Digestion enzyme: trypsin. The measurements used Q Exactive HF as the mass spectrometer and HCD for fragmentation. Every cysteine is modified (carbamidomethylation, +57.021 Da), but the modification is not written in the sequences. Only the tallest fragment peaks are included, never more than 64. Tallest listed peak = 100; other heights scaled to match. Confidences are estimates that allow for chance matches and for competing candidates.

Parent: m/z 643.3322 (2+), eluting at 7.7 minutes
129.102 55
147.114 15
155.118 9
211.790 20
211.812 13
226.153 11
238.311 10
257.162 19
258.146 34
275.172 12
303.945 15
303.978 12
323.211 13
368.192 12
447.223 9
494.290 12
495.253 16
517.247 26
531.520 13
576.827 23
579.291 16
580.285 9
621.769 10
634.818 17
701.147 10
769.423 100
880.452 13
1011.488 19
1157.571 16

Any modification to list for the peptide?
Yes. Modification entry: deamidation on N10.

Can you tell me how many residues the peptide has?
Residue count: 12.

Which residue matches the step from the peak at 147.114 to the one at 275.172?
Subtraction gives 128.058, which matches the residue mass of glutamine (Q) (128.059).

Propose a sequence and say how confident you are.
1. KGAMEPPKGN[Deamidated]QK (confidence 98%)

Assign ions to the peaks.
129.102 is y1-H2O, 147.114 is y1, 257.162 is b3, 258.146 is y2-NH3, 275.172 is y2, 323.211 is int. PPK, 447.223 is y4, 517.247 is b5, 579.291 is y11²⁺, 634.818 is parent-NH3²⁺, 769.423 is y7, 880.452 is y8-H2O, 1011.488 is b10, 1157.571 is y11

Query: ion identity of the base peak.
The ion at m/z 769.423 is y7, corresponding to the last 7 residues (PPKGNQK), charge 1+.